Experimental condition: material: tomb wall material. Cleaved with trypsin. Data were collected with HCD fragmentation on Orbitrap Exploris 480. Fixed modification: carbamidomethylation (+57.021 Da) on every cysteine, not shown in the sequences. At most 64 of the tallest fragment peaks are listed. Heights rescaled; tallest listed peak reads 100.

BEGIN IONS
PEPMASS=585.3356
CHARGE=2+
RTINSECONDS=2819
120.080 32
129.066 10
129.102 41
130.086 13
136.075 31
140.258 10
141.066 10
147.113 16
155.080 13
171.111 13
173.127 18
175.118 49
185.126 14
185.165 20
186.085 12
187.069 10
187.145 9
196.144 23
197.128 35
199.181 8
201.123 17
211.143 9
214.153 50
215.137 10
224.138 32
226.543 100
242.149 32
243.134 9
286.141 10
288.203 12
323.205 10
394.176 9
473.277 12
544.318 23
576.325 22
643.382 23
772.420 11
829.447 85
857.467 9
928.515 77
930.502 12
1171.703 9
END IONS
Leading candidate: QLVGEVAANIR
Chance of being right: 0.99
Modifications: none; Theoretical neutral mass: 1168.6564 Da; Precursor error: +0.2 ppm; Bonds covered: 8 of 10; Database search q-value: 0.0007; Order not fixed by the main ion series: Q1-L2, A8-N9
Fragment annotation:
* 829.447 = y8+
* 928.515 = y9+
* 214.153 = a2+
* 175.118 = y1+
* 224.138 = b2-H2O+
* 242.149 = b2+
* 643.382 = y6+
* 544.318 = y5+
* 576.325 = precursor-H2O++
* 171.111 = internal-VA
* 473.277 = y4+
* 288.203 = y2+
* 186.085 = internal-AN
* 772.420 = y7+
* 323.205 = b3-H2O+
* 187.069 = internal-GE